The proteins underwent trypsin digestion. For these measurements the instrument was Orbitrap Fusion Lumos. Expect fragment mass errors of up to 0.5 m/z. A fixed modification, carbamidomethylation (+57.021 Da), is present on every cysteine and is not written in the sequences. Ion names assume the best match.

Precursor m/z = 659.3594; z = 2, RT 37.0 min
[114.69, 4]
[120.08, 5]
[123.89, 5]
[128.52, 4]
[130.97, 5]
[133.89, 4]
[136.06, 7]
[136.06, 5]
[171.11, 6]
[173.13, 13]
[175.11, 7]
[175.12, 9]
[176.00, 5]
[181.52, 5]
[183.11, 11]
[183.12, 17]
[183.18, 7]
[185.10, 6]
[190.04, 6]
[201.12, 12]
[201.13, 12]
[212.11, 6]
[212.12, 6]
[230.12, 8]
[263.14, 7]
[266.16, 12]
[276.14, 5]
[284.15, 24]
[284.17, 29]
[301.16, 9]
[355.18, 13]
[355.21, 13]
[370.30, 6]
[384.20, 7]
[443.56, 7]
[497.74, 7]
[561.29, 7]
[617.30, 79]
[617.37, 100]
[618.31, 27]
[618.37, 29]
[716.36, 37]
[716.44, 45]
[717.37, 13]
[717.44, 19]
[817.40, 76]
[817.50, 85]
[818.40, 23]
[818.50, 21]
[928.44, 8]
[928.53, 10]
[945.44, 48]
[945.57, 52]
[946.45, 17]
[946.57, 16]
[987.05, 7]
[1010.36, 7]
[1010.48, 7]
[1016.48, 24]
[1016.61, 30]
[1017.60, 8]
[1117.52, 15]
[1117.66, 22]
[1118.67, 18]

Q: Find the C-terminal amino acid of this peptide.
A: Arginine, i.e. R.

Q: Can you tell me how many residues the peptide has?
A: 14 residues in total.

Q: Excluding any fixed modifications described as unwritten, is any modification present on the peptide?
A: No reportable modification.

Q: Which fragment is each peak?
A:
  175.12 y(1) +R
  617.37 y(7)
  716.44 y(8) +V
  817.50 y(9) +T
  945.57 y(10) +Q
  1016.61 y(11) +A
  1117.66 y(12) +T
  201.12 b(2) +VT
  928.53 y(10)-17
  183.12 b(2)-18
  284.17 b(3)-18
  355.18 b(4)-18
  173.13 a(2)
  618.31 y(7) isotope
  717.37 y(8) isotope
  818.40 y(9) isotope
  946.45 y(10) isotope
  1017.60 y(11) isotope
  1118.67 y(12) isotope

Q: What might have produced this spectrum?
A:
1. VTTAQTVGGSGALR (confident, 99%)

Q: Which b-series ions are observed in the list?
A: b2.